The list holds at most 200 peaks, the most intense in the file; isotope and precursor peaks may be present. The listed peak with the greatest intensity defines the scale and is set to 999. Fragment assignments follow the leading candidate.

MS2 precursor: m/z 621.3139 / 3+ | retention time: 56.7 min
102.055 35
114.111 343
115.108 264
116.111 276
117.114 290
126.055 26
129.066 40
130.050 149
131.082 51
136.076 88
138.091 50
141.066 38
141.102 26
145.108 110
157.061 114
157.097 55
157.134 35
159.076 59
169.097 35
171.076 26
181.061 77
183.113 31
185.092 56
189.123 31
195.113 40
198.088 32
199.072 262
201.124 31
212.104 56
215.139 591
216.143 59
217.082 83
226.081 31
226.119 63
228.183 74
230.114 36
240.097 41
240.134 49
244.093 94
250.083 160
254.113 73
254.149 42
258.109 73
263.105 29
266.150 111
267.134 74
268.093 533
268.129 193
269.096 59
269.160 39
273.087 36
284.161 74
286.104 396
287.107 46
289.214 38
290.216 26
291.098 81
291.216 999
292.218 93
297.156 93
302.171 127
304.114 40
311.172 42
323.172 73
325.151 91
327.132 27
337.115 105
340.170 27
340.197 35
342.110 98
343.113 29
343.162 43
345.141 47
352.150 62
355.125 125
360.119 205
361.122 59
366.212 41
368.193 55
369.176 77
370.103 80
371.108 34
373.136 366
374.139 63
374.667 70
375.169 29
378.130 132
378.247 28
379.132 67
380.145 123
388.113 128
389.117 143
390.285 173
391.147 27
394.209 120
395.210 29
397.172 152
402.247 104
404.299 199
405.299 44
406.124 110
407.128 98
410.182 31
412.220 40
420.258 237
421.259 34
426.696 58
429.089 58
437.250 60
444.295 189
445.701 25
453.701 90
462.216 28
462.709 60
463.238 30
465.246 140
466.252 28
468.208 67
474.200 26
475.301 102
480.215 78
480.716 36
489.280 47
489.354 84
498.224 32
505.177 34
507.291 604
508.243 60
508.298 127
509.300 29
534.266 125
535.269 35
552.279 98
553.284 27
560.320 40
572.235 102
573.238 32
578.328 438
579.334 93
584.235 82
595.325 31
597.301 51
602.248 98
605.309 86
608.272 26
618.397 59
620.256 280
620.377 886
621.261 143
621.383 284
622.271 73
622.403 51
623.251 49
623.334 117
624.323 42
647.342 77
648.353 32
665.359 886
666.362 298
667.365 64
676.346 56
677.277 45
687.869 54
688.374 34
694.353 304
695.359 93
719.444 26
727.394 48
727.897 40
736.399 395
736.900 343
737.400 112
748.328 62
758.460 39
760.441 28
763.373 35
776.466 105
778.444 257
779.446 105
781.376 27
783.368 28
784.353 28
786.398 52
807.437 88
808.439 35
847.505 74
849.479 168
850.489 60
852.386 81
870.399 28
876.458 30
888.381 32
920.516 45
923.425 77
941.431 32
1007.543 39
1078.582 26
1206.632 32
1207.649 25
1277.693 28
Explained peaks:
* 291.216 = y1
* 665.359 = y5
* 507.291 = y3
* 578.328 = y4
* 286.104 = b3-18
* 736.399 = y15^2
* 373.136 = b4-18
* 736.900 = y15^2 iso1
* 114.111 = reporter
* 666.362 = y5 iso1
* 117.114 = reporter
* 116.111 = reporter
* 115.108 = reporter
* 199.072 = b2-18
* 778.444 = y6
* 420.258 = y2
* 849.479 = y7
* 130.050 = b1
* 465.246 = PPAGAA internal
* 508.298 = y3 iso1
* 394.209 = PPAGA internal
* 737.400 = y15^2 iso2
* 266.150 = PPA internal
* 779.446 = y6 iso1
* 402.247 = y2-18
* 292.218 = y1 iso1
* 579.334 = y4 iso1
* 297.156 = PAGA internal
* 217.082 = b2
* 369.176 = SSPP internal
* 323.172 = PPAG internal
* 667.365 = y5 iso2
* 226.119 = PAG internal
* 374.139 = b4-18 iso1
* 850.489 = y7 iso1
* 212.104 = AAS-18 internal
* 368.193 = PAGAA internal
* 687.869 = y14^2
* 727.394 = y15-18^2
* 489.280 = y3-18
* 287.107 = b3-18 iso1
* 920.516 = y8
* 254.149 = y3^2
* 304.114 = b3
* 727.897 = y15-18^2 iso1
* 560.320 = y4-18
* 1007.543 = y9
* 230.114 = AAS internal
* 102.055 = a1
* 421.259 = y2 iso1
* 688.374 = y14^2 iso1
* 395.210 = PPAGA internal iso1
* 509.300 = y3 iso2
* 1277.693 = y13
* 466.252 = PPAGAA internal iso1
* 784.353 = b9
* 391.147 = b4
* 1078.582 = y10
Matches:
#1 [Acetyl]-SSSSPPAGAASAAISASEK[iTRAQ4plex] 99%
Calculated mass: 1860.9187 Da
Intensity explained: 45%
Bond coverage: 16 of 18
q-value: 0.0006
From protein: Serine/threonine-protein phosphatase 2A 56 kDa regulatory subunit alpha isoform (PPP2R5A, Q15172)
Protein positions: 2-20
Protein's organism: Homo sapiens
Stretches of unproven order: A7-A9

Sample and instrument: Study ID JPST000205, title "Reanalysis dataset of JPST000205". Sample organism: Homo sapiens. Sample details: strain: HCT116; material: cells; health: colorectal cancer; itraq mix: metastatic clone (116, 117) vs non-metastatic parent clone (114, 115). The protease here was trypsin. Mass spectrometer: LTQ Orbitrap Velos.